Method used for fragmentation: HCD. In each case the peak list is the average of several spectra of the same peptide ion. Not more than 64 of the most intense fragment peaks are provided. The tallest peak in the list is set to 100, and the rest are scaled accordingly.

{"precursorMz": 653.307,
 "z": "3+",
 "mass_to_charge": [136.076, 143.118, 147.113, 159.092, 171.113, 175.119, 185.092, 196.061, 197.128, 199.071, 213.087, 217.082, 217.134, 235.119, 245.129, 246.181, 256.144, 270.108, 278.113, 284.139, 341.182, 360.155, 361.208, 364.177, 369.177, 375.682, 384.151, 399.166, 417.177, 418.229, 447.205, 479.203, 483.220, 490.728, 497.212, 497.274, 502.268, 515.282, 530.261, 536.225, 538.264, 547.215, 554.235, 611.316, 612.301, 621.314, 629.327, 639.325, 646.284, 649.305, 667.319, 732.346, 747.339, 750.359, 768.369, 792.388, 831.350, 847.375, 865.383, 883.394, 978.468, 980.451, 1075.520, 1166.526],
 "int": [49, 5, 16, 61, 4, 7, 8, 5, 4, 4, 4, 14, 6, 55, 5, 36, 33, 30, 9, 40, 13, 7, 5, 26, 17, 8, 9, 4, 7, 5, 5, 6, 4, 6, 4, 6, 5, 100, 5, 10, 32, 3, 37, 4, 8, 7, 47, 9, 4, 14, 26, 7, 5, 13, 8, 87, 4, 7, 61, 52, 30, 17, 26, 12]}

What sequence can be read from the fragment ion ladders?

A precursor at m/z 653.307 with charge 3+ means a neutral mass of 1956.899 Da.

The y series is read from the C-terminus and starts from water plus a proton (19.018):
y1 147.113: +128.095 = K
y2 246.181: +99.068 = V
y3 361.208: +115.027 = D
y4 418.229: +57.021 = G
y5 515.282: +97.053 = P
y6 629.327: +114.045 = N
y7 792.388: +163.061 = Y
y8 978.468: +186.080 = W
y9 1075.520: +97.052 = P
MH+ exceeds the last y ion by 882.39, corresponding to unidentified residues

b ions, from the N-terminus, starting at a proton (1.007):
b2 235.119: +234.112 = a gap that may be A + Y, or F + S, or H + P (this step gives no order)
b4 497.212: +262.093 = a gap that may be D + F, or M + M (this step gives no order)
b5 554.235: +57.023 = G
b6 667.319: +113.084 = L/I
b7 768.369: +101.050 = T
b8 883.394: +115.025 = D
b9 980.451: +97.057 = P
b10 1166.526: +186.075 = W

What the steps support is <gap 234.112><gap 262.093>GLTDPWYNPGDVK; they leave the rest open. L = Leu or Ile.

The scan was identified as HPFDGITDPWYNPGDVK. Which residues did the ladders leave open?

234.112 Da is HP, whose residues add up to 234.112.
262.093 Da is FD, whose residues add up to 262.095.
Total: 1956.901 Da calculated, 1956.899 Da from the precursor.

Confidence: secure
Identified fragments: y5 (515.282); y7 (792.388); W immonium (159.092); b8-H2O (865.383); b2 (235.119); b8 (883.394); Y immonium (136.076); y6 (629.327); internal PW (284.139); b5 (554.235); y2 (246.181); internal PW-CO (256.144); y9++ (538.264); internal PGD (270.108); y8 (978.468); y9 (1075.520); b6 (667.319); b3-H2O (364.177); internal PGDV (369.177); b9 (980.451); y1 (147.113); b6-H2O (649.305); internal TD (217.082); b7-H2O (750.359); b10 (1166.526); b5-H2O (536.225); internal NPGD (384.151); internal YN (278.113); a6 (639.325); b7 (768.369); b7-H2O++ (375.682); y6-NH3 (612.301); internal DP-CO (185.092); internal PFDG (417.177); internal PFD (360.155); internal PF-CO (217.134); y5-H2O (497.274); b9++ (490.728); b4-H2O (479.203); y4 (418.229); internal GI-CO (143.118); internal PWY (447.205); y3 (361.208); internal PFDGI (530.261); internal PF (245.129); internal TD-H2O (199.071); y6-H2O (611.316); b4 (497.212); internal DPW (399.166); internal DP (213.087); internal GI (171.113)